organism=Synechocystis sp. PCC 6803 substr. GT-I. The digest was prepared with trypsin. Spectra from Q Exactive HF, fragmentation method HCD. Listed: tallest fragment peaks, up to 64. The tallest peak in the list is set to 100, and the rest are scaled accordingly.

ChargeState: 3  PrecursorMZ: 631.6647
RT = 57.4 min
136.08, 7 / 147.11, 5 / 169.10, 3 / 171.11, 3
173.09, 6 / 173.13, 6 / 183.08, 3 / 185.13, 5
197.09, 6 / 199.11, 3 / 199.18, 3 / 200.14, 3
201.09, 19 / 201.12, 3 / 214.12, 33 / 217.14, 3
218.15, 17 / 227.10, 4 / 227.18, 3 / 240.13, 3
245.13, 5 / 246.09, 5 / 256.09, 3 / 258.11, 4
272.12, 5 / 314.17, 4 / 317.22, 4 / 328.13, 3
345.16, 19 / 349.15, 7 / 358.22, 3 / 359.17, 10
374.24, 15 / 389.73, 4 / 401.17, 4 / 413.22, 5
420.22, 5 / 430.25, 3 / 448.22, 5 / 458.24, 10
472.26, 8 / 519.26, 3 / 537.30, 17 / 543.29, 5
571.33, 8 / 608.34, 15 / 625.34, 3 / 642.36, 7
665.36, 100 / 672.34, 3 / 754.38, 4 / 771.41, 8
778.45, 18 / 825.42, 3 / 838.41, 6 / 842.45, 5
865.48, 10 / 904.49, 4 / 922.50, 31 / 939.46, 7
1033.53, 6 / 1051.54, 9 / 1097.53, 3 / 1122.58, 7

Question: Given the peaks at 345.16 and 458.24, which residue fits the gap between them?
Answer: Delta = 113.08; match: leucine or isoleucine (L/I) (residue mass 113.08).

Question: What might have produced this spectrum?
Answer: VNMLLAEAEGSLGAYGVAK
Match probability: 0.99

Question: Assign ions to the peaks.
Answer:
147.11: y1+
218.15: y2+
317.22: y3+
374.24: y4+
537.30: y5+
608.34: y6+
665.36: y7+
778.45: y8+
389.73: y8++
865.48: y9+
922.50: y10+
1051.54: y11+
1122.58: y12+
214.12: b2+
345.16: b3+
458.24: b4+
571.33: b5+
642.36: b6+
771.41: b7+
842.45: b8+
200.14: y2-H2O+
201.12: y2-NH3+
904.49: y10-H2O+
1033.53: y11-H2O+
197.09: b2-NH3+
328.13: b3-NH3+
625.34: b6-NH3+
754.38: b7-NH3+
825.42: b8-NH3+
1097.53: b11-H2O+
430.25: a4+
171.11: internal LG
173.09: internal AE-CO
183.08: internal AE-H2O
185.13: internal LA
199.18: internal LL-CO
201.09: internal AE
217.14: internal ML-CO
227.18: internal LL
245.13: internal ML
246.09: internal NM
258.11: internal AEG
272.12: internal AEA
314.17: internal LAE
349.15: internal GAYG
358.22: internal MLL
359.17: internal NML
401.17: internal AEAE
472.26: internal NMLL
136.08: immonium Y